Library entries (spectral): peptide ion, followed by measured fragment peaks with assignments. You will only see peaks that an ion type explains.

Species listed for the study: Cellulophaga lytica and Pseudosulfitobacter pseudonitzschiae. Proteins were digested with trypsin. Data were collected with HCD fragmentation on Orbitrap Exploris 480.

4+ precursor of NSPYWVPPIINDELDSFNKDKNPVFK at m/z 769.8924
120.081(15) [F immonium]
129.102(14) [y1-18]
136.076(7) [Y immonium]
147.114(8) [y1]
159.093(12) [W immonium]
174.087(15) [a2]
183.149(9) [int PI-28]
202.083(14) [b2]
211.144(8) [int PI]
233.129(11) [int PY-28]
261.125(14) [int PY]
294.181(16) [y2]
308.197(8) [int PPI]
421.282(6) [int PPII]
447.202(31) [int PYW]
490.301(12) [y4]
546.268(22) [int PYWV]
630.268(6) [b5-18]
643.321(11) [int PYWVP]
648.282(12) [b5]
650.352(6) [int PPIIND]
662.357(10) [y11(2+)]
674.997(6) [y17(3+)]
719.877(12) [y12(2+)]
729.338(14) [b6-18]
730.326(19) [b6-17]
745.054(10) [y19(3+)]
747.347(21) [b6]
776.409(12) [y13(2+)]
777.408(100) [y20(3+)]
840.928(15) [y14(2+)]
847.460(7) [y7]
898.449(20) [y15(2+)]
955.471(58) [y16(2+)]
1003.504(9) [y17-17(2+)]
1012.013(29) [y17(2+)]
1068.542(8) [y18(2+)]
1108.567(6) [y19-17(2+)]
1117.085(30) [y19(2+)]
1157.094(7) [y20-17(2+)]
1165.609(46) [y20(2+)]
Probability correct: 0.99

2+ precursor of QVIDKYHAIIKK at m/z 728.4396
110.072(9) [H immonium]
129.102(32) [y1-18]
147.113(14) [y1]
200.140(23) [a2]
228.135(26) [b2]
275.210(14) [y2]
341.219(7) [b3]
388.291(12) [y3]
525.790(8) [b9-18(2+)]
582.339(19) [b10-18(2+)]
614.875(8) [y10(2+)]
655.886(8) [y11-17(2+)]
709.472(11) [y6]
719.444(62) [prec-18(2+)]
719.932(100) [prec-17(2+)]
872.532(13) [y7]
1000.636(10) [y8]
1051.550(11) [b9-17]
1068.564(12) [b9]
1115.666(12) [y9]
1164.636(12) [b10-17]
1181.659(9) [b10]
1228.747(24) [y10]
Probability correct: 0.99

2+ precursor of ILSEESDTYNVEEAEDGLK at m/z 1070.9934
129.102(15) [y1-18]
130.086(7) [y1-17]
147.113(16) [y1]
189.087(13) [int SE-28]
199.181(67) [a2]
201.124(9) [int LS]
217.082(38) [int SE]
227.176(59) [b2]
259.093(8) [int EE]
296.198(10) [b3-18]
312.156(11) [int LSE-18]
314.207(24) [b3]
317.219(31) [y3]
328.114(10) [int SEE-18]
330.168(8) [int LSE]
346.125(39) [int SEE]
425.243(17) [b4-18]
432.246(26) [y4]
433.157(10) [int SEES]
443.252(13) [b4]
459.210(30) [int LSEE]
554.286(10) [b5-18]
561.289(28) [y5]
572.291(11) [b5]
632.327(45) [y6]
761.370(42) [y7]
774.351(12) [b7]
857.395(13) [b8-18]
872.406(10) [y8-18]
890.412(100) [y8]
948.904(8) [y17-18(2+)]
989.480(48) [y9]
1103.523(92) [y10]
1251.572(7) [b11]
1266.585(68) [y11]
1367.632(38) [y12]
1482.659(36) [y13]
1569.691(58) [y14]
1914.796(18) [y17]
Probability correct: 0.99

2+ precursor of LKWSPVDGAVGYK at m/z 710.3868
129.102(100) [y1-18]
130.087(5) [y1-17]
136.076(27) [Y immonium]
147.113(10) [y1]
159.091(7) [W immonium]
225.161(3) [b2-17]
242.186(24) [b2]
274.120(4) [int WS]
310.178(3) [y2]
367.197(9) [y3]
402.214(3) [int KWS]
428.267(19) [b3]
440.216(2) [int PVDGA]
453.242(6) [y9(2+)]
466.267(8) [y4]
515.300(7) [b4]
539.287(3) [int PVDGAV]
594.326(16) [y6]
653.840(14) [y12(2+)]
701.375(10) [prec-18(2+)]
808.424(4) [y8]
905.474(50) [y9]
992.505(44) [y10]
1160.582(4) [y11-18]
1178.585(60) [y11]
Probability correct: 0.99